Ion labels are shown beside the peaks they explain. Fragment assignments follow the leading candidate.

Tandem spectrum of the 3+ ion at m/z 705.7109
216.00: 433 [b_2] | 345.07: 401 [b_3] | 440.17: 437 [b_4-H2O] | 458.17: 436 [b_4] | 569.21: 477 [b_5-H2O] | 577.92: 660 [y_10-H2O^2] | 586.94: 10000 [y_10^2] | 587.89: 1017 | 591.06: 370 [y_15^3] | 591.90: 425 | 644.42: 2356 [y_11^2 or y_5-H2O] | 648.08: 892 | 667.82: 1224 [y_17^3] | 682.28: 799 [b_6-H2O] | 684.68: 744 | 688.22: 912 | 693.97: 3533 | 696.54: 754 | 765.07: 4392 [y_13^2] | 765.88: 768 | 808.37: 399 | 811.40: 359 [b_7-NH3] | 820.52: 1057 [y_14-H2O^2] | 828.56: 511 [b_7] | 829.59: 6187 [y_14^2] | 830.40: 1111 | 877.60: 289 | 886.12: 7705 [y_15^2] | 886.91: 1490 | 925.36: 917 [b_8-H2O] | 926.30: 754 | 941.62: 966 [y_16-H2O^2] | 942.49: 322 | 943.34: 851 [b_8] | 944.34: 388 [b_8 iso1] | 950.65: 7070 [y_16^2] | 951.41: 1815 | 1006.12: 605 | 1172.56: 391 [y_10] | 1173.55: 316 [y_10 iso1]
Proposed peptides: {"NTELELQDPGQVEK[Label:2H(4)]EIHK[Label:2H(4)]": "probable"}
PTMs: a SILAC label on K14 and a SILAC label on K18
Elemental formula: C90H139[2H]8N25O33
Calculated monoisotopic mass: 2114.1095 Da
Matched intensity: 75%
Bonds covered: 7 of 17
From protein: Interferon-induced GTP-binding protein Mx2 (MX2, P20592)
Organism: Homo sapiens
Residues the ladder does not order: L6-Q7, P9-K18

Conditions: Sampled organism(s): Homo sapiens. Conditions of this sample: strain: 293T; material: cell lysate; extract: streptavidin affinity purification. Cleavage enzyme: trypsin. The instrument in this experiment was LTQ Orbitrap Velos. Fragments were measured at unit resolution, so match them within 0.5 m/z.